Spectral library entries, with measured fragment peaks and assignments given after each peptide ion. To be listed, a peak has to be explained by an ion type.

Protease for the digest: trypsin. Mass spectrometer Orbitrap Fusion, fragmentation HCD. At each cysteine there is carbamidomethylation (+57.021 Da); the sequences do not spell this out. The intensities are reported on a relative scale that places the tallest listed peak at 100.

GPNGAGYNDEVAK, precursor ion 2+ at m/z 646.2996
127.087  100 a(2)+; 218.150  45 y(2)+; 147.113  36 y(1)+; 136.076  35 Y immonium; 129.102  31 y(1)-H2O+
155.081  27 b(2)+; 359.119  25 int NDE; 130.086  24 y(1)-NH3+; 895.416  24 y(8)+; 317.218  23 y(3)+
269.124  20 b(3)+; 446.261  18 y(4)+; 1023.476  17 y(10)+; 675.331  17 y(6)+; 380.156  15 b(5)-NH3+
252.098  15 b(3)-NH3+; 102.055  12 E immonium; 428.251  12 y(4)-H2O+; 450.161  12 int GYND; 561.289  11 y(5)+
200.139  10 y(2)-H2O+; 966.454  10 y(9)+; 326.146  9 b(4)+; 393.140  8 int YND; 1137.519  8 y(11)+
344.144  8 int DEV; 201.124  8 y(2)-NH3+; 309.120  7 b(4)-NH3+; 458.187  7 int NDEV; 251.114  6 b(3)-H2O+
838.389  6 y(7)+; 522.185  5 int YNDE
Posterior probability: 99%